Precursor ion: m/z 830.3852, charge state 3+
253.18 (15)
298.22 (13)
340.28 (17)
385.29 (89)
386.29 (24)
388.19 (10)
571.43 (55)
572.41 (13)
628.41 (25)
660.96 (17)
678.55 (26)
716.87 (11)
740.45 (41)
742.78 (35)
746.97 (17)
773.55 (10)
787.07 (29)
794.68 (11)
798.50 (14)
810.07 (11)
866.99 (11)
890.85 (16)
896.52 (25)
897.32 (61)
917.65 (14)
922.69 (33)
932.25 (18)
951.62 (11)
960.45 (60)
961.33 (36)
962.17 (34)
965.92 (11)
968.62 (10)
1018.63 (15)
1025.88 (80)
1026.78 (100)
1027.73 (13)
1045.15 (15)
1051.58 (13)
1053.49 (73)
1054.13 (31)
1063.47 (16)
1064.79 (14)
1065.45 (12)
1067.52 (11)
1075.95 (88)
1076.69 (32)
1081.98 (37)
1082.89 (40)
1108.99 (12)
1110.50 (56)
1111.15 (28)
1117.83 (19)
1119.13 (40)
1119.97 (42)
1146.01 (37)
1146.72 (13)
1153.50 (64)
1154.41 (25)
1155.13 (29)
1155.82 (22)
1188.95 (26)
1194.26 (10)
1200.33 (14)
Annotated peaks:
253.18	y2
340.28	y3
896.52	y16(2+)
1025.88	b19(2+) or y18(2+)
1075.95	b20(2+)
1081.98	y19(2+)
1117.83	y20(2+)
1119.13	b21(2+)
1153.50	y21(2+)
1188.95	y22(2+)
Peptide call: LAAALEEGMEELMVHTMTAVSAY plus a sodium ion in place of a proton (+21.982 Da), site not determined, probability 0.90
Protein match: RESC1/2 CYTH-like domain-containing protein (28H13.250, Q586X1) | Protein positions: 470-492 | Measured neutral mass: 2488.134 Da

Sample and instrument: Species of origin: Trypanosoma brucei brucei TREU927. The sample: strain: TREU927; material: affinity-purified mitoribosomal small subunit assembly intermediate. Proteins were proteolysed with trypsin. Spectra were acquired on LTQ Orbitrap Elite. MS2 resolution: low (0.5 m/z tolerance).